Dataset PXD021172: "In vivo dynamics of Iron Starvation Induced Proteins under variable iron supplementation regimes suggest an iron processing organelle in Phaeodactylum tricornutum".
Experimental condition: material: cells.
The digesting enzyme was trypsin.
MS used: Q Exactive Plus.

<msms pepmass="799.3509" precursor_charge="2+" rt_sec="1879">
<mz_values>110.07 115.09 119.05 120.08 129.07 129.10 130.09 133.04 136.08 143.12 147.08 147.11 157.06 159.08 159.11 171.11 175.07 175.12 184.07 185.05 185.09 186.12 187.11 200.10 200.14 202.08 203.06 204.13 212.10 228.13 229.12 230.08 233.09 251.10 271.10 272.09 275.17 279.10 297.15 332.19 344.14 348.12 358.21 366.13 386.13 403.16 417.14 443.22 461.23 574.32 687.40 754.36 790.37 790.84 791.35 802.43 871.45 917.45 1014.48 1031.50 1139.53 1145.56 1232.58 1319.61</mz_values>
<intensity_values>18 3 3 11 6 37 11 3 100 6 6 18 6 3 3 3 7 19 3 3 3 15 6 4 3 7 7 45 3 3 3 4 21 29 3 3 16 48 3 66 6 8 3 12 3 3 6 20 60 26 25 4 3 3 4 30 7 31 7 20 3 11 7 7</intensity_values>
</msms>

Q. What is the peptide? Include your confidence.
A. YDSSNNN(+0.98)DLIEGAGK
Probability: 98%

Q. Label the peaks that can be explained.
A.
129.07	int GA
129.10	y1-H2O
130.09	y1-NH3
136.08	imm Y
147.08	int SS-CO
147.11	y1
157.06	int SS-H2O
175.07	int SS
184.07	int SN-H2O
185.05	int DS-H2O
186.12	y2-H2O
187.11	y2-NH3
202.08	int SN
203.06	int DS
204.13	y2
229.12	int DL
230.08	int NN(+0.98)
251.10	a2
275.17	y3
279.10	b2
332.19	y4
344.14	int N(+0.98)DL
348.12	b3-H2O
366.13	b3
403.16	int SSNN
443.22	y5-H2O
461.23	y5
574.32	y6
687.40	y7
790.84	precursor-NH3(2+)
791.35	precursor-NH3(2+) isotope
802.43	y8
917.45	y9
1014.48	y10-NH3
1031.50	y10
1319.61	y13

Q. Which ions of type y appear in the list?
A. y1, y2, y3, y4, y5, y6, y7, y8, y9, y10 and y13.